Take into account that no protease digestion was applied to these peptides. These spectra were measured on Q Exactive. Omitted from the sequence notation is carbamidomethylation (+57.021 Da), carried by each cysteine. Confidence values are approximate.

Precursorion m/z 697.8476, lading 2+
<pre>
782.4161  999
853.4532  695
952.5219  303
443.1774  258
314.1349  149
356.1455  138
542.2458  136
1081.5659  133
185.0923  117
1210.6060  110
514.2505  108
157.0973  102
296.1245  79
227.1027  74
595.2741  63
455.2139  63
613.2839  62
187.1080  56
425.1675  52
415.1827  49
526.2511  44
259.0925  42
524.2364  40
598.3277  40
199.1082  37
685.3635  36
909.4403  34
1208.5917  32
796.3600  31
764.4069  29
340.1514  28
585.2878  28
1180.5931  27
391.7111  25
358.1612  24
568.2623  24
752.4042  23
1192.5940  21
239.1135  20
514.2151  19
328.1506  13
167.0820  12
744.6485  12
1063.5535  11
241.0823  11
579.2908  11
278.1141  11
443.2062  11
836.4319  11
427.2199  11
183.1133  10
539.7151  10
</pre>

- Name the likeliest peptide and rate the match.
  {"SPEEVAPSPRASPA": "99%"}

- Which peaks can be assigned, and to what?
  y2 at 187.1080, y6 at 598.3277, y7 at 685.3635, y8 at 782.4161, y8++ at 391.7111, y9 at 853.4532, y10 at 952.5219, y11 at 1081.5659, y12 at 1210.6060, b2 at 185.0923, b3 at 314.1349, b4 at 443.1774, b5 at 542.2458, b6 at 613.2839, b12 at 1208.5917, y8-H2O at 764.4069, y9-NH3 at 836.4319, y11-H2O at 1063.5535, y12-H2O at 1192.5940, b2-H2O at 167.0820, b3-H2O at 296.1245, b4-H2O at 425.1675, b5-H2O at 524.2364, b6-H2O at 595.2741, a2 at 157.0973, a4 at 415.1827, a5 at 514.2505, a6 at 585.2878, a12 at 1180.5931, int(PE-CO) at 199.1082, int(PE) at 227.1027, int(EE-H2O) at 241.0823, int(EE) at 259.0925, int(EEV-H2O) at 340.1514, int(PEE) at 356.1455, int(EEV) at 358.1612, int(PEEV) at 455.2139, int(PEEVA) at 526.2511

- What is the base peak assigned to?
  The signal at m/z 782.4161 corresponds to y8, namely the last 8 residues (PSPRASPA), charge 1+.

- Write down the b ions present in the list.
  b2, b3, b4, b5, b6 and b12.